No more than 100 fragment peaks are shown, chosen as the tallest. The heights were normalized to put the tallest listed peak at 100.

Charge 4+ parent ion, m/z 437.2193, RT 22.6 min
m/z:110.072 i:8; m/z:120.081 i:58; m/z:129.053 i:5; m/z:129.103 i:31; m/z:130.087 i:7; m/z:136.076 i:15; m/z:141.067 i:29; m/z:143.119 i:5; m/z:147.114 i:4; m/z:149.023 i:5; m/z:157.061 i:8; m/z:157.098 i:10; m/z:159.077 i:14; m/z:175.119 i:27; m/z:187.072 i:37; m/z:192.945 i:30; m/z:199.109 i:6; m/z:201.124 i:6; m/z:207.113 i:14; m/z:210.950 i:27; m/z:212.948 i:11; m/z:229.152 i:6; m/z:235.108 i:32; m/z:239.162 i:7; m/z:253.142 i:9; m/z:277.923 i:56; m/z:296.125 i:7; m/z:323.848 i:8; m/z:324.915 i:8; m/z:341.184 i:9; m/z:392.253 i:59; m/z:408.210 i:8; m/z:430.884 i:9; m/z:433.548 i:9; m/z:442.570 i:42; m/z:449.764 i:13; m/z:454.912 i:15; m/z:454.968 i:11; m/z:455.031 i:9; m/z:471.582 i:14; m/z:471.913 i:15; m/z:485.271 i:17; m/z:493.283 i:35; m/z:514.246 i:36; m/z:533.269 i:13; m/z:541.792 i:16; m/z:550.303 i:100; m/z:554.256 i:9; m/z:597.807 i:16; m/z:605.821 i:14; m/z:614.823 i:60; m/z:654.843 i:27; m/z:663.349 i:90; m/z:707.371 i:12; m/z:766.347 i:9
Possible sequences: {"ADFSPENSDAGRKPVR": "99%"}
Modifications: none
Chemical formula: C73H116N24O26
Calculated mass: 1744.8493 Da
Mass error: -0.7 ppm
Bond coverage: 9 of 15
Source protein: Lysophosphatidylcholine acyltransferase 1 (LPCAT1, Q8NF37)
Residues: 515-530
Taxon: Homo sapiens
Residues whose order the peaks leave open: A1-D2, A10-V15
Fragment annotation:
Imm-F	120.081
a2	159.077
y1	175.119
b2	187.072
internal-FS-CO	207.113
internal-FS	235.108
y7^2	392.253
y12^3	442.570
y8^2	449.764
y13^3	471.582
y13^3 13C	471.913
y9^2	493.283
y10-NH3^2	541.792
y10^2	550.303
y11-H2O^2	605.821
y11^2	614.823
y12-NH3^2	654.843
y12^2	663.349

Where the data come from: Source species: Homo sapiens. Dissociation method: HCD.